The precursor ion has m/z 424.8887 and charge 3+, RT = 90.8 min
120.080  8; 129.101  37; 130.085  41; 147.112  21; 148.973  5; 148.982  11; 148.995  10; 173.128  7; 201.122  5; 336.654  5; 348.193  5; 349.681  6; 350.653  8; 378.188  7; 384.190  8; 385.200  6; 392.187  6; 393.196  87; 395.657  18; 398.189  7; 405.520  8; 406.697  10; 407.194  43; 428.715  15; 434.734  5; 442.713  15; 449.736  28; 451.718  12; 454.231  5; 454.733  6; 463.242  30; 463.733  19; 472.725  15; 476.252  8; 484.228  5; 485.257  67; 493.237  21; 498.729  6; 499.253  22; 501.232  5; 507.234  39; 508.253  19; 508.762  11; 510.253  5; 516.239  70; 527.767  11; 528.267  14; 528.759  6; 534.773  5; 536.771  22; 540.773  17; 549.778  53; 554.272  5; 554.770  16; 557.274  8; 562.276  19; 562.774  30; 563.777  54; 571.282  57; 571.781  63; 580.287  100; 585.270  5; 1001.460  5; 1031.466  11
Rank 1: LSFLLNSIAEK with a calcium ion in place of two protons (+37.947 Da); the site is not settled
Match probability: 90%
Taxon: Sus scrofa; Neutral mass: 1271.644 Da
Assignments: 120.080 is immonium F, 129.101 is y1-H2O, 130.085 is y1-NH3, 147.112 is y1, 173.128 is a2, 201.122 is b2, 348.193 is b3, 398.189 is y7-NH3^2, 406.697 is y7^2, 454.231 is y8-H2O^2, 454.733 is y8-NH3^2, 463.242 is y8^2, 527.767 is y9-H2O^2, 528.267 is y9-NH3^2, 536.771 is y9^2, 571.282 is y10-H2O^2, 571.781 is y10-NH3^2, 580.287 is y10^2

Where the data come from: Organism: Sus scrofa. The sample: material: vocal fold; treatment: native (not decellularized). Digest: trypsin. Run on Orbitrap Fusion.